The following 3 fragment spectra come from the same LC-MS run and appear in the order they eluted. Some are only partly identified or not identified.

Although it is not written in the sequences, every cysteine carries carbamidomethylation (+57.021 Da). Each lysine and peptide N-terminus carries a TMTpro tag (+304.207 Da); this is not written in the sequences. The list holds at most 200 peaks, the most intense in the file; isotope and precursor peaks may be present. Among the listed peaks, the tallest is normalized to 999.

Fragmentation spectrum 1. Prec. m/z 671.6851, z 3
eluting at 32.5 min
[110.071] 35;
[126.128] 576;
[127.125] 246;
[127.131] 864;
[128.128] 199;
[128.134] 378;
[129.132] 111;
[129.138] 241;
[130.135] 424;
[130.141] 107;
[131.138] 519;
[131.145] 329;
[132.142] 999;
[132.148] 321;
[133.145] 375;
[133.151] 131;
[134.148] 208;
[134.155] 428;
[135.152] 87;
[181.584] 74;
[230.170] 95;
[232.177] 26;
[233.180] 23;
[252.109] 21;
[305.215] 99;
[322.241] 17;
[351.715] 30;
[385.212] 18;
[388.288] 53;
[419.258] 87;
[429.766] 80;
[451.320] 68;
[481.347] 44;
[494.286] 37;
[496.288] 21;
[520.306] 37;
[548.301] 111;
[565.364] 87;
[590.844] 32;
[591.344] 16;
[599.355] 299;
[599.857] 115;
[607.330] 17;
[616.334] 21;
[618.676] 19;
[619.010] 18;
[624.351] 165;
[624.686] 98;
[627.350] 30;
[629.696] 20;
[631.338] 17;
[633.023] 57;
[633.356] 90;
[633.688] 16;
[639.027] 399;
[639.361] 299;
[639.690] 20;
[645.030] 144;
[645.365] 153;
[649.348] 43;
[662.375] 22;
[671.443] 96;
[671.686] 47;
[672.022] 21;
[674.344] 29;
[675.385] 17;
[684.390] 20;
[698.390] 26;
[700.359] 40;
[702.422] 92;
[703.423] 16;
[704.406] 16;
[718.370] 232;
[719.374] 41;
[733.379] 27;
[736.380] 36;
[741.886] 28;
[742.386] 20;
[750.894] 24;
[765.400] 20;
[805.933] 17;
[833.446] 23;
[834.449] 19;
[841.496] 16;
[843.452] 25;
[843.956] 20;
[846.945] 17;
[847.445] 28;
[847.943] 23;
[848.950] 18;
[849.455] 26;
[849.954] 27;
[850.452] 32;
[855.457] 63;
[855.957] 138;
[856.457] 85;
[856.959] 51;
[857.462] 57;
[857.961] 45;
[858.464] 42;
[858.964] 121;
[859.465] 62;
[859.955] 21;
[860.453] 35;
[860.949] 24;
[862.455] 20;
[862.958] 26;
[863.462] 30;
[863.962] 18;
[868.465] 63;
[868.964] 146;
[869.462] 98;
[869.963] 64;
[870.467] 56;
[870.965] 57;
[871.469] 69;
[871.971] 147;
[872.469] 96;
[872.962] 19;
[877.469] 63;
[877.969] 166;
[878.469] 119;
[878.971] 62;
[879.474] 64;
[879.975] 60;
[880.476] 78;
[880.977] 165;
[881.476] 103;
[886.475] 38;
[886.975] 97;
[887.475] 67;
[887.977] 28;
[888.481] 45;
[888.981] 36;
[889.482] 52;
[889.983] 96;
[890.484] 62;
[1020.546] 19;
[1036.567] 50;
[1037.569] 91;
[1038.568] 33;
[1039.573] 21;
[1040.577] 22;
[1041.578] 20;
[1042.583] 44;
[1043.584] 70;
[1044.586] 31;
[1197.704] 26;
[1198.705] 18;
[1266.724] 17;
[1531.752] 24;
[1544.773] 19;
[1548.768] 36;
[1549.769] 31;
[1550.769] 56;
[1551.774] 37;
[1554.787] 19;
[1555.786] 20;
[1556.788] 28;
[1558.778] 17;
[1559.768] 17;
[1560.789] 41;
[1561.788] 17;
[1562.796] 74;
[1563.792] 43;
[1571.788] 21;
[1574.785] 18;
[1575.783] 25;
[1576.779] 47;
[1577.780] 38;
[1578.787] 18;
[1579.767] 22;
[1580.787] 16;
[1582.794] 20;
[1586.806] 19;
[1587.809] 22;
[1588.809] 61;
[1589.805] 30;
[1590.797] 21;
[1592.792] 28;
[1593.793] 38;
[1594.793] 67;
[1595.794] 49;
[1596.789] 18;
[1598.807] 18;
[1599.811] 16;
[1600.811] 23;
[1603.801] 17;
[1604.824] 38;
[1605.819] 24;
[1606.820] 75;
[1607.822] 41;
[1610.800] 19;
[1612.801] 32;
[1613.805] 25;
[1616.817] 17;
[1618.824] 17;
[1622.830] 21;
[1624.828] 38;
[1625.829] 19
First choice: NETS(+79.97)PLERHNK 0.99
Elemental formula: C70[13C]14H140N21[15N]4O29P; Theoretical neutral mass: 2012.0337 Da; Backbone bonds with an ion: 9 of 10; Observed mass: 2012.033 Da
Ions assigned: 451.320 is y1, 565.364 is y2, 702.422 is y3, 351.715 is y3(2+), 429.766 is y4(2+), 494.286 is y5(2+), 1197.704 is y7, 599.355 is y7(2+), 733.379 is y9(2+), 1594.793 is y10, 419.258 is b1, 548.301 is b2, 649.348 is b3, 841.496 is y4-NH3, 590.844 is y7-NH3(2+), 1266.724 is y8-H3PO4, 674.344 is y8-NH3(2+), 684.390 is y9-H3PO4(2+), 1576.779 is y10-H2O, 631.338 is b3-H2O, 718.370 is b4-H3PO4, 607.330 is b8-H3PO4(2+), 520.306 is a2, 639.027 is precursor-H3PO4(3+), 671.686 is precursor(3+), 496.288 is int(PLER), 110.071 is imm(H), 305.215 is tag ion, 126.128 is reporter, 127.125 is reporter, 127.131 is reporter, 128.128 is reporter, 128.134 is reporter, 129.132 is reporter, 129.138 is reporter, 130.135 is reporter, 130.141 is reporter, 131.138 is reporter, 131.145 is reporter, 132.142 is reporter, 132.148 is reporter, 133.145 is reporter, 133.151 is reporter, 134.148 is reporter, 134.155 is reporter, 135.152 is reporter, 591.344 is y7-NH3(2+)+i, 599.857 is y7(2+)+i, 639.361 is precursor-H3PO4(3+)+i, 639.690 is precursor-H3PO4(3+)+2i, 672.022 is precursor(3+)+i, 703.423 is y3+i, 719.374 is b4-H3PO4+i, 1198.705 is y7+i, 1577.780 is y10-H2O+i, 1578.787 is y10-H2O+2i, 1595.794 is y10+i, 1596.789 is y10+2i

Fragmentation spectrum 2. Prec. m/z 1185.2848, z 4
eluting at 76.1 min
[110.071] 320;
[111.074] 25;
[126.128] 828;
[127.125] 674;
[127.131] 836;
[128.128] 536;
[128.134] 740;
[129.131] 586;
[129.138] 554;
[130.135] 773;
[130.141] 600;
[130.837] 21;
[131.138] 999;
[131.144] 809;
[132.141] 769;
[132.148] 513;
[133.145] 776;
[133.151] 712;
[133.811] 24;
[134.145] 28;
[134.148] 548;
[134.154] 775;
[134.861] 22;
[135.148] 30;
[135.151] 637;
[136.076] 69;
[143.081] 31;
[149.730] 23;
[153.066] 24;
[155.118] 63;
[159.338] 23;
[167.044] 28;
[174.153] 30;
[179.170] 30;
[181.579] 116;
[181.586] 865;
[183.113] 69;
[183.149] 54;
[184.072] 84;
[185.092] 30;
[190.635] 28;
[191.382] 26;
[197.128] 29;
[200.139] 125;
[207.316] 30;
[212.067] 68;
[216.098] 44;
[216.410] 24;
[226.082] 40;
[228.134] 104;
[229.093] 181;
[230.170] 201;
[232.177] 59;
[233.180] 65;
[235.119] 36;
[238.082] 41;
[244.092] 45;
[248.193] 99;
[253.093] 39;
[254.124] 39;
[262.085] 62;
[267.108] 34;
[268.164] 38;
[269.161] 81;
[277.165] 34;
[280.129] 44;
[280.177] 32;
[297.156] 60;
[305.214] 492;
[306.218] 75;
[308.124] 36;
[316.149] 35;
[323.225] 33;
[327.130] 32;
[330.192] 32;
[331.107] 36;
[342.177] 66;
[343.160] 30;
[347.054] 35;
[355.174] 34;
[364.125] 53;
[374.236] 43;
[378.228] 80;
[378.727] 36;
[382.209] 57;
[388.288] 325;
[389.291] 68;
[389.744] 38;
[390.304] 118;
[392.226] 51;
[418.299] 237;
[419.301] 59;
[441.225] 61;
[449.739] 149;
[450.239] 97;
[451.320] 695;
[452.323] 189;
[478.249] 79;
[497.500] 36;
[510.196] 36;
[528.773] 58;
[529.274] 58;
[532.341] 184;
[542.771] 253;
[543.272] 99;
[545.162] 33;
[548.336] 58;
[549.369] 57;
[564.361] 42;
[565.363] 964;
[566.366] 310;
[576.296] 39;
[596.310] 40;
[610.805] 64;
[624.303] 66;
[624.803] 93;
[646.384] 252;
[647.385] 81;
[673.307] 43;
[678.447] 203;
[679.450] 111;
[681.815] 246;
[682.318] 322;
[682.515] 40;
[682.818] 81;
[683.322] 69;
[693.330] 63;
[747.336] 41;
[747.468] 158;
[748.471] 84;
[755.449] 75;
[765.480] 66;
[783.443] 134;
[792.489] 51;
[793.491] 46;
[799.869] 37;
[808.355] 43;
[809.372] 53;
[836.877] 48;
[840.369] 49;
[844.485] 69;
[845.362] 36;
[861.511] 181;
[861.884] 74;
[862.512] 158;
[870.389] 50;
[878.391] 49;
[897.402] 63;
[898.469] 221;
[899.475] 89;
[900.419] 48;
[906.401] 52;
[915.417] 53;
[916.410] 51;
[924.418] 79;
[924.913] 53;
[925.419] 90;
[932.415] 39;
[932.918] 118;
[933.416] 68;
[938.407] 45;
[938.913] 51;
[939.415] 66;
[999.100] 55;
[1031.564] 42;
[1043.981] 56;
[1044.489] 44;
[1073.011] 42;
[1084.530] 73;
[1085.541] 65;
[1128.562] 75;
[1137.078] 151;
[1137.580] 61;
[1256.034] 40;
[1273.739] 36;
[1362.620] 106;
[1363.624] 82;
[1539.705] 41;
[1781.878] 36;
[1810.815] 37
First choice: INNHDGEYDMTSGHPIGNM(+15.99)NNTENINNIDSM(+15.99)NS(+79.97)INK 0.65; alternatively INNHDGEYDMTSGHPIGNM(+15.99)NNTENINNIDS(+79.97)M(+15.99)NSINK 0.10; alternatively INNHDGEYDMTSGHPIGNM(+15.99)NNT(+79.97)ENINNIDSM(+15.99)NSINK 0.05
Observed mass: 4737.110 Da
Ions assigned (best match): 451.320 is y1, 565.363 is y2, 678.447 is y3, 418.299 is b1, 532.341 is b2, 646.384 is b3, 783.443 is b4, 392.226 is b4(2+), 898.469 is b5, 449.739 is b5(2+), 478.249 is b6(2+), 1084.530 is b7, 542.771 is b7(2+), 624.303 is b8(2+), 1362.620 is b9, 681.815 is b9(2+), 747.336 is b10(2+), 548.336 is y2-NH3, 747.468 is y4-H3PO4, 374.236 is y4-H3PO4(2+), 861.511 is y5-H3PO4, 441.225 is b5-NH3(2+), 673.307 is b9-NH3(2+), 390.304 is a1, 755.449 is a4, 200.139 is int(NI-CO), 216.098 is int(NT), 226.082 is int(EN-H2O), 228.134 is int(NI), 229.093 is int(NN), 235.119 is int(HP), 244.092 is int(EN), 253.093 is int(HD), 262.085 is int(NM(+15.99)), 268.164 is int(PIG), 316.149 is int(IDS), 342.177 is int(NIN), 343.160 is int(NID), 382.209 is int(PIGN), 110.071 is imm(H), 136.076 is imm(Y), 305.214 is tag ion, 126.128 is reporter, 127.125 is reporter, 127.131 is reporter, 128.128 is reporter, 128.134 is reporter, 129.131 is reporter, 129.138 is reporter, 130.135 is reporter, 130.141 is reporter, 131.138 is reporter, 131.144 is reporter, 132.141 is reporter, 132.148 is reporter, 133.145 is reporter, 133.151 is reporter, 134.145 is reporter, 134.148 is reporter, 134.154 is reporter, 135.148 is reporter, 135.151 is reporter, 111.074 is imm(H)+i, 306.218 is tag ion+i, 419.301 is b1+i, 450.239 is b5(2+)+i, 452.323 is y1+i, 543.272 is b7(2+)+i, 566.366 is y2+i, 624.803 is b8(2+)+i, 647.385 is b3+i, 679.450 is y3+i, 682.318 is b9(2+)+i, 682.818 is b9(2+)+2i, 683.322 is b9(2+)+3i, 748.471 is y4-H3PO4+i, 862.512 is y5-H3PO4+i, 899.475 is b5+i, 1085.541 is b7+i, 1363.624 is b9+i

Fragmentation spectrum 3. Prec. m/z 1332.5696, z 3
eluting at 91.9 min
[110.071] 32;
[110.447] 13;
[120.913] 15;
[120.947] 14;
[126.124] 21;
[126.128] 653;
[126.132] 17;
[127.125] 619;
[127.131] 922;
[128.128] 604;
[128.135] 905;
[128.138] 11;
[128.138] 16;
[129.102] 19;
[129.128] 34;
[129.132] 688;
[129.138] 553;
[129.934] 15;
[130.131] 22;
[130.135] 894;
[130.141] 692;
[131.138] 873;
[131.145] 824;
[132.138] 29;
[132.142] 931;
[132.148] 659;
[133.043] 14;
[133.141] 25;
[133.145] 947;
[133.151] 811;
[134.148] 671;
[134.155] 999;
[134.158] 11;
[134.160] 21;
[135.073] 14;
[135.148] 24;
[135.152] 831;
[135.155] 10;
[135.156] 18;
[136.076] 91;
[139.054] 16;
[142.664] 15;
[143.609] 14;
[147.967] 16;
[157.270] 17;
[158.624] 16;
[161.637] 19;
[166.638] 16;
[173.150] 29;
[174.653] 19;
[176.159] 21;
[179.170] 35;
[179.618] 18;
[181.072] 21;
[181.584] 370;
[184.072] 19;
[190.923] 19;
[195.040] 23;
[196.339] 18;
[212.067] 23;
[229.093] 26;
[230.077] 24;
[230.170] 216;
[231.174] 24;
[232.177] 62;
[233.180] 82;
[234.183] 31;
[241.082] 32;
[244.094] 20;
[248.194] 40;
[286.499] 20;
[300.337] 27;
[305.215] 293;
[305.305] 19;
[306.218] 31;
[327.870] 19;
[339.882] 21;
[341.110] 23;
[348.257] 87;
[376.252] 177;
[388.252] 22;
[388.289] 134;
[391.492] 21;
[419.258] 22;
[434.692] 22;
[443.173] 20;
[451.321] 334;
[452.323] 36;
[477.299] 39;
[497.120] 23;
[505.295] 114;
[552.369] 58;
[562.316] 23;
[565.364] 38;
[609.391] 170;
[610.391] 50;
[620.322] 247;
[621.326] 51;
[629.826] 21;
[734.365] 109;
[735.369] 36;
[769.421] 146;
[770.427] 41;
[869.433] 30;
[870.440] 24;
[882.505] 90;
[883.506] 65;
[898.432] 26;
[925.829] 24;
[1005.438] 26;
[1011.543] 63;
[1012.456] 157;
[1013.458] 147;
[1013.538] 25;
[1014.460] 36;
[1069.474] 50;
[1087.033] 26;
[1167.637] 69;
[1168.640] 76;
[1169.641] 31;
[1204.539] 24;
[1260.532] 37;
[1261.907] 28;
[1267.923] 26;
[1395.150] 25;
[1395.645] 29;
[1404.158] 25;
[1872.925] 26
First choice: AEDNYDGYNS(+79.97)SGS(+79.97)RYNNINDDGVELCGTK 0.20; alternatively AEDNYDGYNS(+79.97)S(+79.97)GSRYNNINDDGVELCGTK 0.20; alternatively AEDNYDGYNSS(+79.97)GS(+79.97)RYNNINDDGVELCGTK 0.10; alternatively AEDNYDGY(+79.97)NS(+79.97)SGSRYNNINDDGVELCGTK 0.10
Observed mass: 3994.687 Da
Ions assigned (best match): 451.321 is y1, 552.369 is y2, 609.391 is y3, 769.421 is y4, 882.505 is y5, 1011.543 is y6, 1167.637 is y8, 376.252 is b1, 505.295 is b2, 620.322 is b3, 734.365 is b4, 1012.456 is b6, 1069.474 is b7, 348.257 is a1, 477.299 is a2, 229.093 is int(NN), 230.077 is int(DN), 133.043 is imm(C(cam)), 136.076 is imm(Y), 305.215 is tag ion, 126.124 is reporter, 126.128 is reporter, 126.132 is reporter, 127.125 is reporter, 127.131 is reporter, 128.128 is reporter, 128.135 is reporter, 128.138 is reporter, 128.138 is reporter, 129.128 is reporter, 129.132 is reporter, 129.138 is reporter, 130.131 is reporter, 130.135 is reporter, 130.141 is reporter, 131.138 is reporter, 131.145 is reporter, 132.138 is reporter, 132.142 is reporter, 132.148 is reporter, 133.141 is reporter, 133.145 is reporter, 133.151 is reporter, 134.148 is reporter, 134.155 is reporter, 134.158 is reporter, 134.160 is reporter, 135.148 is reporter, 135.152 is reporter, 135.155 is reporter, 135.156 is reporter, 306.218 is tag ion+i, 452.323 is y1+i, 610.391 is y3+i, 621.326 is b3+i, 735.369 is b4+i, 770.427 is y4+i, 883.506 is y5+i, 1013.458 is b6+i, 1014.460 is b6+2i, 1168.640 is y8+i, 1169.641 is y8+2i

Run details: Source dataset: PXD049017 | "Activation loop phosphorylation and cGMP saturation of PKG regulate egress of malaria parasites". The analysed material came from Plasmodium falciparum 3D7. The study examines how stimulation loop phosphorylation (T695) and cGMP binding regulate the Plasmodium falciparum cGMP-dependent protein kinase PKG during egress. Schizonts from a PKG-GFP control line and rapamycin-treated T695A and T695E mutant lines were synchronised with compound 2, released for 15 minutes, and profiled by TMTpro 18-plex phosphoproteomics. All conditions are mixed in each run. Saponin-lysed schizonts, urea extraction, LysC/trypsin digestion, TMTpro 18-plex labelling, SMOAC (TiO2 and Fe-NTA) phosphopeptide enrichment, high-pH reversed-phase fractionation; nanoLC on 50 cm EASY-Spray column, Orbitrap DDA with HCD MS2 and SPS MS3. Conditions of this sample: strain: 3D7; material: schizonts; treatment: compound 2 for 2 h then washout for 15 min; extract: phosphopeptides (SMOAC TiO2 and Fe-NTA), high pH reversed-phase fraction; tmt mix: PKG-GFP control, pkg T695A and pkg T695E lines (rapamycin treated), 3 biological x 2 technical replicates; fraction: 4. Peptides were generated by digestion with trypsin. MS/MS on Orbitrap Eclipse, fragmentation by HCD.